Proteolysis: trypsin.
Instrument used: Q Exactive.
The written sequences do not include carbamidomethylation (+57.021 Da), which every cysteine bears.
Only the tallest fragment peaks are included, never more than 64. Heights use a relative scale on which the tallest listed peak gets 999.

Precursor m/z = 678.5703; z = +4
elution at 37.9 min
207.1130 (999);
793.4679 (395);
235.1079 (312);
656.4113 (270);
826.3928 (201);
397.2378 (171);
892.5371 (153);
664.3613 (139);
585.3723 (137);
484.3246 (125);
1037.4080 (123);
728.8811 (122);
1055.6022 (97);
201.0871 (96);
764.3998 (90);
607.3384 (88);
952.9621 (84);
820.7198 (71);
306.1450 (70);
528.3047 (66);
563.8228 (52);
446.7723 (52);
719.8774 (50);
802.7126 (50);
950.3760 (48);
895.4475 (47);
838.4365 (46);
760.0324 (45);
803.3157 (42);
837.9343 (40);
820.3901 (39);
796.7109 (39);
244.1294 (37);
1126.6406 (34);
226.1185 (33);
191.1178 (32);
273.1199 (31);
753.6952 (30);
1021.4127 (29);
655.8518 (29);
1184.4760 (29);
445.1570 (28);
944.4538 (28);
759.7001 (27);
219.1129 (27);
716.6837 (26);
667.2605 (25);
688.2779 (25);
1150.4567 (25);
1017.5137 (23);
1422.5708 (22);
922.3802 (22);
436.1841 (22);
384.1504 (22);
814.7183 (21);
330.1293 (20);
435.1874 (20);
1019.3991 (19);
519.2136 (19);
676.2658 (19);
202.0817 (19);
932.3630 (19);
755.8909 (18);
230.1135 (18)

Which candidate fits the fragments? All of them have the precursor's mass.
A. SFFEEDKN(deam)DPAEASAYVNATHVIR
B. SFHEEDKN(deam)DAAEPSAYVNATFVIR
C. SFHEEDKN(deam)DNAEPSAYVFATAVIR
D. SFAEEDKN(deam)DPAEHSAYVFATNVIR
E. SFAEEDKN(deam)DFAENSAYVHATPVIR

E, i.e. SFAEEDKN(deam)DFAENSAYVHATPVIR. Compare the matched b and y ions: 2 for A, 3 for B, 3 for C, 13 for D and 28 for E.

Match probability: 0.98
Assignments:
y4: 484.3246
y5: 585.3723
y6: 656.4113
y7: 793.4679
y7++: 397.2378
y8: 892.5371
y8++: 446.7723
y9: 1055.6022
y9++: 528.3047
y10: 1126.6406
y10++: 563.8228
y11++: 607.3384
y12++: 664.3613
y13++: 728.8811
y14++: 764.3998
y15++: 837.9343
y16++: 895.4475
y17++: 952.9621
y19+++: 716.6837
y20+++: 759.7001
y21+++: 802.7126
y22+++: 826.3928
b2: 235.1079
b3: 306.1450
b4: 435.1874
b8: 922.3802
b9: 1037.4080
b10: 1184.4760
y12-NH3++: 655.8518
y13-H2O++: 719.8774
y14-NH3++: 755.8909
y17-NH3++: 944.4538
b9-H2O: 1019.3991
a2: 207.1130
int(FA-CO): 191.1178
int(AE): 201.0871
int(NS): 202.0817
int(FA): 219.1129
int(DK): 244.1294
int(NSA): 273.1199
int(AEE): 330.1293
int(NSAY): 436.1841
int(AEED): 445.1570
y20+++ iso1: 760.0324
y15++ iso1: 838.4365